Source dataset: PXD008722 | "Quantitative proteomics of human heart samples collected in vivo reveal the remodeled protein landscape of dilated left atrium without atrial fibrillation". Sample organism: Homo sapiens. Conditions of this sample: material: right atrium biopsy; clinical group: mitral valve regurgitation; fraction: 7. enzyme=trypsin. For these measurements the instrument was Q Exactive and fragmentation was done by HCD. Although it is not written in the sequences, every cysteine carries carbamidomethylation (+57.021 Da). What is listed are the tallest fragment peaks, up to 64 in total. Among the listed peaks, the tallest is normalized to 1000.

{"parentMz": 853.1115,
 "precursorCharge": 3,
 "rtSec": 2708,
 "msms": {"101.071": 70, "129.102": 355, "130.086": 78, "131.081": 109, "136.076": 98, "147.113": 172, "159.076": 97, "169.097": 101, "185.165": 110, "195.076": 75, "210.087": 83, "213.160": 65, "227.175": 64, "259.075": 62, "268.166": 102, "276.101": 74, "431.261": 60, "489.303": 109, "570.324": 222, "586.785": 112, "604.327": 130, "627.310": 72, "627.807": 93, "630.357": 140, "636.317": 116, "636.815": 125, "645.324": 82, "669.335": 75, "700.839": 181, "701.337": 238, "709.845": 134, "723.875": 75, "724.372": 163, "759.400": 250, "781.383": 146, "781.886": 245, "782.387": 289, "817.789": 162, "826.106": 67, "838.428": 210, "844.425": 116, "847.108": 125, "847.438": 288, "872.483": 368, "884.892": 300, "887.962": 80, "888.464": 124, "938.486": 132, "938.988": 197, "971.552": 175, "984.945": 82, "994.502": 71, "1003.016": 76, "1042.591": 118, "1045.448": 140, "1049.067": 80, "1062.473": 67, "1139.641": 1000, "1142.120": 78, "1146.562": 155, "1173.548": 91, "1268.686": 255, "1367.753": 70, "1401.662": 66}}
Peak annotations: y1 +K 147.113 | y4 +NAV 431.261 | y6 +AQ 630.357 | y7 +E 759.400 | y8 +I 872.483 | y9 +V 971.552 | y10 +A 1042.591 | y11 +P 1139.641 | y11^2 570.324 | y12 +E 1268.686 | y13 +V 1367.753 | b2 +QM(ox) 276.101 | b9 1062.473 | b11^2 +KV 645.324 | b12^2 +E 709.845 | y1-H2O 129.102 | y1-NH3 130.086 | b2-NH3 259.075 | b9-NH3 1045.448 | b10-NH3 1173.548 | b10-H2O^2 586.785 | b11-H2O^2 636.317 | b11-NH3^2 636.815 | b12-NH3 1401.662 | b12-H2O^2 700.839 | a1 101.071 | precursor-H2O^3 847.108 | precursor-NH3^3 847.438 | PA internal 169.097 | VI-CO internal 185.165 | VI internal 213.160 | PAV internal 268.166 | b12-H2O^2 M+1 701.337
Suggested sequence: QM(ox)SVKEDLDKVEPAVIEAQNAVK - 99%
Modifications: oxidation on M2
Calculated monoisotopic mass: 2556.3105 Da
Precursor mass error: +0.8 ppm
Share of listed intensity explained: 59%
Bonds covered: 12 of 22
Neutral mass: 2556.313 Da